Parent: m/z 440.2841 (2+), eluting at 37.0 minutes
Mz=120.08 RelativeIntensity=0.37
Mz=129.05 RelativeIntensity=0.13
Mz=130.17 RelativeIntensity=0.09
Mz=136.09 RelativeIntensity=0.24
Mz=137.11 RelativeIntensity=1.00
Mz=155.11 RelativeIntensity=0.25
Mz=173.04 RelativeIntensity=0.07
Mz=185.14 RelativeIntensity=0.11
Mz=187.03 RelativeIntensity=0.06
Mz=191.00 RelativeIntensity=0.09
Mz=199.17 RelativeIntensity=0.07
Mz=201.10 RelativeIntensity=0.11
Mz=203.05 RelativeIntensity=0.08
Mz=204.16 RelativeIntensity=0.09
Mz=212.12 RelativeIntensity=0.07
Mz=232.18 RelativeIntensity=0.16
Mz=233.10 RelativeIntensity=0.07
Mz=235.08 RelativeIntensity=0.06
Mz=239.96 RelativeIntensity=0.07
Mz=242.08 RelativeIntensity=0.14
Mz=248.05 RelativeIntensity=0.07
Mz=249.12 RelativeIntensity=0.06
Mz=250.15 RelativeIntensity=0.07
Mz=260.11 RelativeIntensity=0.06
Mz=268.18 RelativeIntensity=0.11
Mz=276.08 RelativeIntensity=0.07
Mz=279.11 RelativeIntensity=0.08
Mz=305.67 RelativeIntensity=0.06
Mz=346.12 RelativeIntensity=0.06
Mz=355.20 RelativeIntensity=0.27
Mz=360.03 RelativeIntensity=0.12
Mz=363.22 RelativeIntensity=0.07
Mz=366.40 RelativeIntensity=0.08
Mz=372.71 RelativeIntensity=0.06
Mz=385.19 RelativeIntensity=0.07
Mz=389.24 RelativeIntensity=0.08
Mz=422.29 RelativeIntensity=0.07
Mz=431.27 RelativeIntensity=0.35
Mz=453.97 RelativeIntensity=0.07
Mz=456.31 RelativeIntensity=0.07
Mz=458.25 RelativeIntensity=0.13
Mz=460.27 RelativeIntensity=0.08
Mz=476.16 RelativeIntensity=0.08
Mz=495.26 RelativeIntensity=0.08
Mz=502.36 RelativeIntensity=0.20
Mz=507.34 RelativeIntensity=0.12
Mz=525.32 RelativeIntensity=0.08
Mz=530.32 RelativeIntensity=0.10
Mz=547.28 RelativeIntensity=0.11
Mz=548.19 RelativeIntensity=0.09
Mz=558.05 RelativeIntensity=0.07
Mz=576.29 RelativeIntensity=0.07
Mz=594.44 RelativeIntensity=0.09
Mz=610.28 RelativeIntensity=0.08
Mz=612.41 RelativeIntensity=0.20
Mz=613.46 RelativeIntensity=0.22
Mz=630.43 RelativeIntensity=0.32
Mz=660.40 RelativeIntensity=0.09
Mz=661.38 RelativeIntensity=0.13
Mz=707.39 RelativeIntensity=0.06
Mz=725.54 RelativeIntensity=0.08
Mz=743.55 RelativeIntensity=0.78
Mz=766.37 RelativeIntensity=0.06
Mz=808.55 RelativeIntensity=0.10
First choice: K(+8)LQFSLK(+8)
Probability correct: 99%
Elemental formula: C29[13C]12H70N6[15N]4O10; Calculated monoisotopic mass: 878.5560 Da; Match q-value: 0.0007; From protein: Transcription factor BTF3 (BTF3, P20290); Position in protein: 87-93; Species: Homo sapiens; Measured neutral mass: 878.554 Da; Residues whose order the peaks leave open: none
Fragment ions: 120.08 (immonium F) | 137.11 (y1-H2O) | 155.11 (y1) | 232.18 (b2-H2O) | 268.18 (y2) | 355.20 (y3) | 431.27 (precursor-H2O^2) | 502.36 (y4) | 507.34 (b4-H2O) | 525.32 (b4) | 594.44 (b5-H2O) | 612.41 (b5) | 613.46 (y5-NH3) | 630.43 (y5) | 707.39 (b6-H2O) | 725.54 (b6) | 743.55 (y6)

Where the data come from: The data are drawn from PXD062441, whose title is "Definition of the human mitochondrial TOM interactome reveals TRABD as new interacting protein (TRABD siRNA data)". Taxonomy: Homo sapiens. Enzyme: trypsin. Which instrument and fragmentation? Orbitrap Ascend and HCD. Low-resolution MS/MS; allow 0.5 m/z on fragment masses.